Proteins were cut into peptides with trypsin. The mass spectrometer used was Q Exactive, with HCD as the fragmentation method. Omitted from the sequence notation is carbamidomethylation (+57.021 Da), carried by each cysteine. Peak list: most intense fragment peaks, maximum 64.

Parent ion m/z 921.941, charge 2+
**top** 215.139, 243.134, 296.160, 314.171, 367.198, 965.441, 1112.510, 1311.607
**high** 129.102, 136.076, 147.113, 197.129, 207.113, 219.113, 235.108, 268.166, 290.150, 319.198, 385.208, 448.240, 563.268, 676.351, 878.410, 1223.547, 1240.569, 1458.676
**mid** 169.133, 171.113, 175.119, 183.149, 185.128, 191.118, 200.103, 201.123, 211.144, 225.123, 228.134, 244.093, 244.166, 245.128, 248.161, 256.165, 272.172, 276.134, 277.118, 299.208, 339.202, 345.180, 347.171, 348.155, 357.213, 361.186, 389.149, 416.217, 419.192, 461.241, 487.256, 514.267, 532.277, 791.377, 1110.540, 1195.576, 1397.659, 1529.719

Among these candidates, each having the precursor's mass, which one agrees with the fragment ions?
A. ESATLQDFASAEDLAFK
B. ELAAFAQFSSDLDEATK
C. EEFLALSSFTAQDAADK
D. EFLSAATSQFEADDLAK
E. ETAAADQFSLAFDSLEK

B - ELAAFAQFSSDLDEATK. Matched fragment ions of the b and y series: 1 for A, 18 for B, 1 for C, 2 for D and 1 for E.

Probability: 0.99
Interpreted peaks:
147.113 → y(1) +K
248.161 → y(2) +T
319.198 → y(3) +A
448.240 → y(4) +E
563.268 → y(5) +D
676.351 → y(6) +L
791.377 → y(7) +D
878.410 → y(8) +S
965.441 → y(9) +S
1112.510 → y(10) +F
1240.569 → y(11) +Q
1311.607 → y(12) +A
1458.676 → y(13) +F
1529.719 → y(14) +A
243.134 → b(2) +EL
314.171 → b(3) +A
385.208 → b(4) +A
532.277 → b(5) +F
129.102 → y(1)-18
1223.547 → y(11)-17
225.123 → b(2)-18
296.160 → b(3)-18
367.198 → b(4)-18
514.267 → b(5)-18
215.139 → a(2)
357.213 → a(4)
185.128 → int(LA)
191.118 → int(AF-28)
200.103 → int(AQ)
207.113 → int(FS-28)
219.113 → int(AF)
235.108 → int(FS)
256.165 → int(LAA)
276.134 → int(QF)
290.150 → int(AAF)
347.171 → int(FAQ)
361.186 → int(AAFA)